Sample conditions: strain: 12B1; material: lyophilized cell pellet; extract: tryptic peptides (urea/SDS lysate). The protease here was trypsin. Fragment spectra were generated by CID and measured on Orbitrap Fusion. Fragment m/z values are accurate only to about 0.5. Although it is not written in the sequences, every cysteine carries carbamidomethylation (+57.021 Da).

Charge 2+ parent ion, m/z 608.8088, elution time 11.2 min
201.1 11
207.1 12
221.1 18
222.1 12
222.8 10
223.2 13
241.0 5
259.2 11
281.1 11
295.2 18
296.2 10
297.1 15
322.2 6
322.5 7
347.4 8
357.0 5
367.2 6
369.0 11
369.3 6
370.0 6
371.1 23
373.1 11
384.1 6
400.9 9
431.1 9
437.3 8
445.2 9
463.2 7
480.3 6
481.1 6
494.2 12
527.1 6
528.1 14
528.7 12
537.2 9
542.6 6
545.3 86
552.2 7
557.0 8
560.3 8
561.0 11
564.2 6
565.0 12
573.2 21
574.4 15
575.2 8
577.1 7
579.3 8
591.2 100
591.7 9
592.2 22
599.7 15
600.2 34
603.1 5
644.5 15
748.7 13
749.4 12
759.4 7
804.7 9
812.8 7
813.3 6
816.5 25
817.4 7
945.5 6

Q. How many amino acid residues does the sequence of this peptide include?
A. 13 residues.

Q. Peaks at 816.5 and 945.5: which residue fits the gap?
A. A difference of 129.0 is observed; it matches glutamate (E), residue mass 129.0.

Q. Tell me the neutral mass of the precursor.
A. That works out to 1215.603 Da: (m/z − 1.00728) × 2.

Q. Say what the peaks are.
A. a4 = 373.1; b4-17 = 384.1; b6 = 573.2; parent-18(2+) = 600.2; y7 = 644.5; y8 = 759.4; y9 = 816.5; y9 13C = 817.4; y10 = 945.5

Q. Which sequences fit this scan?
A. {"AAEEGDAAAVGKK": 0.99}